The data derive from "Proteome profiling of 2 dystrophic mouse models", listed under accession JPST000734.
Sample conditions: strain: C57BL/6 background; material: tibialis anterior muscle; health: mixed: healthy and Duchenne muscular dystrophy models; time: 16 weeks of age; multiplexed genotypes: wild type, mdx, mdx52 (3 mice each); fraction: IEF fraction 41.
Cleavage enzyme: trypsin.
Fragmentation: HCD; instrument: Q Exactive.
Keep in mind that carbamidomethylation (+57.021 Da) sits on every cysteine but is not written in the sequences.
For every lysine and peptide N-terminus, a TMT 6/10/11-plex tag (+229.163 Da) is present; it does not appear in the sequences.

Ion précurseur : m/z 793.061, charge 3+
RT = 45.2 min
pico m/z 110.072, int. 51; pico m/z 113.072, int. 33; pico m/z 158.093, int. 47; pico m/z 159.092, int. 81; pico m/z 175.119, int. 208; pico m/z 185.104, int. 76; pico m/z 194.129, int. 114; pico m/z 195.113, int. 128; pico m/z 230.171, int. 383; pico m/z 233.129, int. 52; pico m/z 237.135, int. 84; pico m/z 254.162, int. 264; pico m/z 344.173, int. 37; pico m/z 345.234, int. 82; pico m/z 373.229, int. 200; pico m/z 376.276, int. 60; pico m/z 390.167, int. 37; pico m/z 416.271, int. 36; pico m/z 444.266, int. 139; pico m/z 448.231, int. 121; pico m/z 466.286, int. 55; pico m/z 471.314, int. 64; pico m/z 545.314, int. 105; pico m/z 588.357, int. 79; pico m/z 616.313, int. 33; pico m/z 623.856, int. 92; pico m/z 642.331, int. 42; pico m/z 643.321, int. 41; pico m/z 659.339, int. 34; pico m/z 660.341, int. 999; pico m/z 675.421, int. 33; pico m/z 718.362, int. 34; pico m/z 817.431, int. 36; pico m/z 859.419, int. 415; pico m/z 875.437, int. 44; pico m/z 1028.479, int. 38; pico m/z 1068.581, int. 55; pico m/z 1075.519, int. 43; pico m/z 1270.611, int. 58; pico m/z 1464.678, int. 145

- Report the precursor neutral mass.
  The expression (m/z − 1.00728) × 3 evaluates to 2376.161 Da.

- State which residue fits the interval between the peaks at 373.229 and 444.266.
  The separation is 71.037, consistent with alanine (A) at residue mass 71.037.

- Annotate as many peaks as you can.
  y1	175.119
y3	448.231
y7	875.437
y9	1075.519
y12	1464.678
y14^2	859.419
b1	373.229
b2	444.266
b3	545.314
b4	660.341
y1-17	158.093
y2-17	344.173
b4-18	642.331
b9-17^2	643.321
a1	345.234
a2	416.271
PR internal	254.162
PYE internal	390.167
immonium W	159.092
whole tag	230.171

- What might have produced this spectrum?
  E(me)ATDPRPYEAENAIESWR (90%)

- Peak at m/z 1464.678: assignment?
  m/z 1464.678 represents y12, namely the last 12 residues (PYEAENAIESWR), charge 1+.

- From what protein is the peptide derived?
  F-actin-capping protein subunit alpha-2 (Capza2, P47754), residues 104 to 121.

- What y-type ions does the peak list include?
  y1, y3, y7, y9, y12 and y14.